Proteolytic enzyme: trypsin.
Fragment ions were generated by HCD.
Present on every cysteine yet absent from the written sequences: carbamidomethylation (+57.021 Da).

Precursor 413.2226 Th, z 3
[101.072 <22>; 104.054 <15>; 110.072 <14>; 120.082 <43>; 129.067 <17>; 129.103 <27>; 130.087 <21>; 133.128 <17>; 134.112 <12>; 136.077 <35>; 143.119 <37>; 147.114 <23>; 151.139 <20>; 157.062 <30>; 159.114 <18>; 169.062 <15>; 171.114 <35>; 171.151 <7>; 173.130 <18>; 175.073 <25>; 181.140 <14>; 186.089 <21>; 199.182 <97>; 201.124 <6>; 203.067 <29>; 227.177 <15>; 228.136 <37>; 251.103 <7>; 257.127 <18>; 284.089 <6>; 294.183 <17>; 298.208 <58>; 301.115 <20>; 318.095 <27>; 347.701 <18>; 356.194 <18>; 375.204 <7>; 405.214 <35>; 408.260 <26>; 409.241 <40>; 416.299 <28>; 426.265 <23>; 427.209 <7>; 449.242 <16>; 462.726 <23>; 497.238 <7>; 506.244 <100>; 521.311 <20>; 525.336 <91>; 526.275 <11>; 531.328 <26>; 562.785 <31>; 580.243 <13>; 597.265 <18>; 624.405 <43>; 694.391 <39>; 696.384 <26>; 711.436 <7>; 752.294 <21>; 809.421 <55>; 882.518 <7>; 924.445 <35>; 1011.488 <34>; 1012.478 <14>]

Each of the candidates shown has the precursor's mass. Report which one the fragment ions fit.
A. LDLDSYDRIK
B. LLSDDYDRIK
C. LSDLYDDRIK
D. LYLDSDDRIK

Answer: B
Matched ions (b and y): 6 for A, 13 for B, 7 for C and 4 for D.

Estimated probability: 0.99
Explained peaks: 506.244 y8^2, 199.182 a2, 809.421 y6, 694.391 y5, 136.077 imm. Y, 924.445 y7, 405.214 y6^2, 1011.488 y8, 562.785 y9^2, 416.299 y3, 129.103 y1-18, 318.095 int(SDD), 531.328 y4, 147.114 y1, 462.726 y7^2, 130.087 y1-17, 347.701 y5^2, 227.177 b2, 497.238 y8-18^2